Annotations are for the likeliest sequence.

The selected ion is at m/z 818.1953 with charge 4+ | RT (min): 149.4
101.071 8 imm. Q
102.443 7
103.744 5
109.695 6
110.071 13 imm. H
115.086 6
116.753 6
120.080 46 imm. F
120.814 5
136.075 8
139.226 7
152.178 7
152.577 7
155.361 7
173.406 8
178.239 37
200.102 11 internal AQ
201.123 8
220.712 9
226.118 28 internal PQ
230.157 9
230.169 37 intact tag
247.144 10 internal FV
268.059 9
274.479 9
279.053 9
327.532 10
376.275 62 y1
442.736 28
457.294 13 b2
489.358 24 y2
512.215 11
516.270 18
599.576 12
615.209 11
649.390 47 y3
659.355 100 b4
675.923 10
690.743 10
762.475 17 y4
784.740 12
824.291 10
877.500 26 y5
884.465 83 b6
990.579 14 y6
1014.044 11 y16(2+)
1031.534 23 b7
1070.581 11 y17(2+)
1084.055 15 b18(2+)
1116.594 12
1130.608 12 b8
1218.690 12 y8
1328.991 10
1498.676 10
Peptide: [TMT6plex]-LNSDPQFVLAQNVGTTHDLLDIC[Carbamidomethyl]LK[TMT6plex] (99%)
PTMs: a TMT 6/10/11-plex tag on the N-terminus, carbamidomethylation on C23 and a TMT 6/10/11-plex tag on K25
Chemical formula: C139[13C]8H239N35[15N]2O44S
Precursor error: -0.3 ppm
Neutral mass: 3268.752 Da
Order not fixed by the main ion series: L1-N2, S3-D4, P5-Q6, A10-H17

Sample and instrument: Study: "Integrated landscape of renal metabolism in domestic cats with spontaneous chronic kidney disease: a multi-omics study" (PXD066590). The sample comes from Felis catus. Recorded for this sample: material: kidney cortex. Proteins were subjected to digestion with trypsin. Mass spectrometer: Orbitrap Fusion Lumos.